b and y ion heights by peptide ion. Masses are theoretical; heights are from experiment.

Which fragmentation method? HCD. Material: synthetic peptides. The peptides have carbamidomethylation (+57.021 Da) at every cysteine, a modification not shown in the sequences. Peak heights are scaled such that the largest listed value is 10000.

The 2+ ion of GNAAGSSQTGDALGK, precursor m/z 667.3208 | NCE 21
x 147.113, h 568, ion y(1)
x 172.072, h 1746, ion b(2)
x 204.134, h 3643, ion y(2)
x 243.109, h 4939, ion b(3)
x 314.146, h 5054, ion b(4)
x 317.218, h 1191, ion y(3)
x 371.167, h 953, ion b(5)
x 388.255, h 995, ion y(4)
x 458.199, h 1080, ion b(6)
x 510.751, h 257, ion y(11)²⁺
x 545.231, h 291, ion b(7)
x 546.270, h 2041, ion y(12)²⁺
x 560.304, h 1763, ion y(6)
x 581.789, h 4263, ion y(13)²⁺
x 638.810, h 223, ion y(14)²⁺
x 661.352, h 2380, ion y(7)
x 673.290, h 608, ion b(8)
x 774.338, h 472, ion b(9)
x 789.410, h 1616, ion y(8)
x 831.359, h 162, ion b(10)
x 876.442, h 3430, ion y(9)
x 946.386, h 361, ion b(11)
x 963.474, h 2472, ion y(10)
x 1017.423, h 579, ion b(12)
x 1020.496, h 10000, ion y(11)
x 1091.533, h 3462, ion y(12)
x 1130.507, h 1630, ion b(13)
x 1162.570, h 520, ion y(13)
x 1187.529, h 206, ion b(14)

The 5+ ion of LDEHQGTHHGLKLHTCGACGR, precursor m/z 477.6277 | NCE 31
x 175.119, h 4963, ion y(1)
x 232.140, h 1884, ion y(2)
x 391.158, h 2969, ion y(7)²⁺
x 392.171, h 6782, ion y(3)
x 459.687, h 1901, ion y(8)²⁺
x 489.575, h 10000, ion y(13)³⁺
x 520.230, h 6323, ion y(5)
x 535.261, h 9287, ion y(14)³⁺
x 580.277, h 2798, ion y(10)²⁺
x 587.951, h 5928, ion y(16)³⁺
x 622.301, h 2065, ion b(16)³⁺
x 630.637, h 4551, ion y(17)³⁺
x 636.819, h 2264, ion y(11)²⁺
x 665.329, h 8677, ion y(12)²⁺
x 676.323, h 3503, ion y(18)³⁺
x 680.260, h 3716, ion y(6)
x 733.859, h 2380, ion y(13)²⁺
x 781.308, h 2410, ion y(7)

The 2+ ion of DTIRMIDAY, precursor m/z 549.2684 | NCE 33
x 182.081, h 5928, ion y(1)
x 217.082, h 542, ion b(2)
x 243.637, h 86, ion b(4)²⁺
x 253.118, h 1216, ion y(2)
x 309.157, h 67, ion b(5)²⁺
x 368.145, h 120, ion y(3)
x 423.213, h 57, ion b(7)²⁺
x 481.229, h 54, ion y(4)
x 486.267, h 1047, ion b(4)
x 617.308, h 1238, ion b(5)
x 730.392, h 1897, ion b(6)
x 768.371, h 647, ion y(6)
x 845.419, h 10000, ion b(7)
x 881.455, h 799, ion y(7)
x 916.456, h 4077, ion b(8)

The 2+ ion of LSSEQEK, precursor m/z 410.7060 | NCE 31
x 147.113, h 931, ion y(1)
x 201.123, h 1770, ion b(2)
x 276.155, h 1045, ion y(2)
x 310.648, h 60, ion y(5)²⁺
x 404.214, h 956, ion y(3)
x 533.257, h 729, ion y(4)
x 620.289, h 6226, ion y(5)
x 707.321, h 10000, ion y(6)

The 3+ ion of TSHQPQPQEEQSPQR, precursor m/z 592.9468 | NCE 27
x 175.119, h 360, ion y(1)
x 189.087, h 65, ion b(2)
x 200.619, h 366, ion y(3)²⁺
x 244.135, h 80, ion y(4)²⁺
x 276.132, h 81, ion b(5)²⁺
x 303.178, h 168, ion y(2)
x 308.164, h 147, ion y(5)²⁺
x 340.162, h 1542, ion b(6)²⁺
x 372.685, h 54, ion y(6)²⁺
x 388.688, h 1025, ion b(7)²⁺
x 400.230, h 2039, ion y(3)
x 452.717, h 1298, ion b(8)²⁺
x 454.204, h 3315, ion b(4)
x 487.262, h 2793, ion y(4)
x 501.236, h 223, ion y(8)²⁺
x 517.239, h 1448, ion b(9)²⁺
x 549.762, h 10000, ion y(9)²⁺
x 551.257, h 427, ion b(5)
x 581.760, h 817, ion b(10)²⁺
x 615.321, h 2852, ion y(5)
x 645.789, h 375, ion b(11)²⁺
x 662.318, h 765, ion y(11)²⁺
x 679.316, h 7466, ion b(6)
x 689.305, h 317, ion b(12)²⁺
x 726.347, h 318, ion y(12)²⁺
x 744.363, h 3064, ion y(6)
x 776.369, h 161, ion b(7)
x 838.393, h 75, ion y(14)²⁺
x 873.406, h 4722, ion y(7)
x 904.427, h 521, ion b(8)
x 1001.465, h 575, ion y(8)
x 1033.470, h 329, ion b(9)
x 1098.517, h 2192, ion y(9)
x 1162.512, h 217, ion b(10)

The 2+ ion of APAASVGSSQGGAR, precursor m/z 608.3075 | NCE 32
x 169.097, h 5337, ion b(2)
x 175.119, h 837, ion y(1)
x 240.134, h 6523, ion b(3)
x 311.171, h 3049, ion b(4)
x 398.203, h 1346, ion b(5)
x 572.789, h 3752, ion y(13)²⁺
x 575.290, h 711, ion y(6)
x 662.322, h 1442, ion y(7)
x 719.343, h 10000, ion y(8)
x 818.411, h 4390, ion y(9)
x 905.444, h 8403, ion y(10)
x 976.481, h 4460, ion y(11)
x 1047.518, h 4517, ion y(12)

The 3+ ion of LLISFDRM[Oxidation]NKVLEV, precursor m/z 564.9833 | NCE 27
x 118.086, h 228, ion y(1)
x 227.175, h 2996, ion b(2)
x 247.129, h 121, ion y(2)
x 340.259, h 184, ion b(3)
x 360.213, h 199, ion y(3)
x 427.292, h 56, ion b(4)
x 459.281, h 64, ion y(4)
x 502.781, h 125, ion y(8)²⁺
x 560.295, h 135, ion y(9)²⁺
x 633.829, h 556, ion y(10)²⁺
x 667.368, h 228, ion b(11)²⁺
x 677.345, h 3699, ion y(11)²⁺
x 723.911, h 70, ion b(12)²⁺
x 733.887, h 10000, ion y(12)²⁺
x 788.432, h 117, ion b(13)²⁺
x 790.429, h 1556, ion y(13)²⁺
x 1004.556, h 31, ion y(8)

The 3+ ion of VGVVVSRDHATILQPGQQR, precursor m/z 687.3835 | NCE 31
x 157.097, h 637, ion b(2)
x 175.119, h 1183, ion y(1)
x 256.166, h 1545, ion b(3)
x 293.159, h 1260, ion y(5)²⁺
x 303.178, h 281, ion y(2)
x 355.234, h 908, ion b(4)
x 475.264, h 1981, ion b(9)²⁺
x 488.258, h 677, ion y(4)
x 510.783, h 2803, ion b(10)²⁺
x 561.307, h 5220, ion b(11)²⁺
x 585.310, h 10000, ion y(5)
x 617.849, h 1941, ion b(12)²⁺
x 674.391, h 1768, ion b(13)²⁺
x 713.369, h 3096, ion y(6)
x 738.420, h 1644, ion b(14)²⁺
x 803.924, h 1642, ion y(14)²⁺
x 812.462, h 686, ion b(8)
x 826.453, h 3425, ion y(7)
x 853.458, h 3284, ion y(15)²⁺
x 902.992, h 4316, ion y(16)²⁺
x 939.537, h 1339, ion y(8)
x 949.521, h 451, ion b(9)
x 952.527, h 737, ion y(17)²⁺
x 981.037, h 1871, ion y(18)²⁺
x 1020.559, h 319, ion b(10)
x 1040.585, h 1907, ion y(9)
x 1111.622, h 531, ion y(10)
x 1248.681, h 331, ion y(11)
x 1347.774, h 389, ion b(13)

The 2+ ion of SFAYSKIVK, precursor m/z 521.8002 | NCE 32
x 147.113, h 3418, ion y(1)
x 235.108, h 8140, ion b(2)
x 246.181, h 956, ion y(2)
x 306.145, h 2625, ion b(3)
x 359.265, h 830, ion y(3)
x 369.231, h 535, ion y(6)²⁺
x 404.750, h 2532, ion y(7)²⁺
x 469.208, h 269, ion b(4)
x 478.284, h 1881, ion y(8)²⁺
x 487.360, h 645, ion y(4)
x 556.240, h 122, ion b(5)
x 574.392, h 2883, ion y(5)
x 684.335, h 283, ion b(6)
x 737.456, h 5186, ion y(6)
x 797.419, h 867, ion b(7)
x 808.493, h 10000, ion y(7)
x 896.488, h 556, ion b(8)
x 955.561, h 87, ion y(8)

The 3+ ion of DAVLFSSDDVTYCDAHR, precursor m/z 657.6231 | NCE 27
x 175.119, h 556, ion y(1)
x 187.071, h 5439, ion b(2)
x 286.140, h 6851, ion b(3)
x 312.178, h 651, ion y(2)
x 383.215, h 701, ion y(3)
x 399.224, h 1142, ion b(4)
x 461.695, h 196, ion y(7)²⁺
x 498.242, h 533, ion y(4)
x 511.230, h 181, ion y(8)²⁺
x 546.292, h 181, ion b(5)
x 568.743, h 148, ion y(9)²⁺
x 626.257, h 435, ion y(10)²⁺
x 669.773, h 2351, ion y(11)²⁺
x 713.289, h 6079, ion y(12)²⁺
x 786.823, h 10000, ion y(13)²⁺
x 821.336, h 2360, ion y(6)
x 843.365, h 6030, ion y(14)²⁺
x 892.899, h 549, ion y(15)²⁺
x 922.384, h 4736, ion y(7)
x 1021.452, h 1268, ion y(8)
x 1136.479, h 744, ion y(9)
x 1251.506, h 458, ion y(10)
x 1338.538, h 594, ion y(11)
x 1425.570, h 678, ion y(12)

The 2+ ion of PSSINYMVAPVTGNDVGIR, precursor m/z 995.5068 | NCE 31
x 175.119, h 3047, ion y(1)
x 272.124, h 1688, ion b(3)
x 385.208, h 1473, ion b(4)
x 444.293, h 2710, ion y(4)
x 662.314, h 1663, ion b(6)
x 892.423, h 2324, ion b(8)
x 1027.553, h 9893, ion y(10)
x 1098.590, h 10000, ion y(11)
x 1197.659, h 4668, ion y(12)
x 1328.699, h 5356, ion y(13)
x 1491.762, h 2905, ion y(14)
x 1605.805, h 3210, ion y(15)

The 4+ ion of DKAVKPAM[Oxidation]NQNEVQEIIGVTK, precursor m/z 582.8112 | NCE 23
x 147.113, h 114, ion y(1)
x 244.129, h 149, ion b(2)
x 248.160, h 540, ion y(2)
x 259.171, h 156, ion y(5)²⁺
x 315.166, h 109, ion b(3)
x 315.713, h 227, ion y(6)²⁺
x 347.229, h 131, ion y(3)
x 404.250, h 1593, ion y(4)
x 405.205, h 629, ion b(11)³⁺
x 414.235, h 564, ion b(4)
x 429.231, h 77, ion b(8)²⁺
x 444.263, h 1121, ion y(8)²⁺
x 448.219, h 2832, ion b(12)³⁺
x 481.242, h 679, ion b(13)³⁺
x 486.253, h 183, ion b(9)²⁺
x 493.798, h 412, ion y(9)²⁺
x 517.334, h 2087, ion y(5)
x 523.928, h 367, ion b(14)³⁺
x 542.330, h 151, ion b(5)
x 550.282, h 705, ion b(10)²⁺
x 566.942, h 903, ion b(15)³⁺
x 604.637, h 174, ion b(16)³⁺
x 607.303, h 2482, ion b(11)²⁺
x 630.419, h 1531, ion y(6)
x 642.331, h 158, ion b(17)³⁺
x 661.339, h 118, ion b(18)³⁺
x 671.825, h 10000, ion b(12)²⁺
x 694.361, h 103, ion b(19)³⁺
x 721.359, h 3472, ion b(13)²⁺
x 759.461, h 3325, ion y(7)
x 785.388, h 813, ion b(14)²⁺
x 849.909, h 1412, ion b(15)²⁺
x 887.520, h 4756, ion y(8)
x 906.451, h 362, ion b(16)²⁺
x 986.588, h 290, ion y(9)
x 991.504, h 168, ion b(18)²⁺

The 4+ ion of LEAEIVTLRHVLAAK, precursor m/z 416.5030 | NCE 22
x 147.113, h 554, ion y(1)
x 218.150, h 352, ion y(2)
x 243.134, h 4067, ion b(2)
x 251.173, h 251, ion y(5)²⁺
x 289.187, h 680, ion y(3)
x 314.171, h 1077, ion b(3)
x 319.703, h 73, ion y(6)²⁺
x 336.882, h 449, ion y(9)³⁺
x 369.905, h 705, ion y(10)³⁺
x 388.224, h 57, ion b(10)³⁺
x 397.753, h 284, ion y(7)²⁺
x 402.271, h 899, ion y(4)
x 407.599, h 1334, ion y(11)³⁺
x 421.247, h 150, ion b(11)³⁺
x 443.214, h 1238, ion b(4)
x 450.614, h 476, ion y(12)³⁺
x 454.295, h 1216, ion y(8)²⁺
x 458.942, h 80, ion b(12)³⁺
x 474.293, h 10000, ion y(13)³⁺
x 482.621, h 96, ion b(13)³⁺
x 501.340, h 279, ion y(5)
x 504.819, h 9888, ion y(9)²⁺
x 513.303, h 170, ion b(9)²⁺
x 517.307, h 822, ion y(14)³⁺
x 554.353, h 8589, ion y(10)²⁺
x 556.298, h 829, ion b(5)
x 581.833, h 520, ion b(10)²⁺
x 610.896, h 9902, ion y(11)²⁺
x 631.367, h 216, ion b(11)²⁺
x 638.398, h 406, ion y(6)
x 655.366, h 109, ion b(6)
x 675.417, h 2971, ion y(12)²⁺
x 710.935, h 453, ion y(13)²⁺
x 794.500, h 42, ion y(7)
x 1025.599, h 71, ion b(9)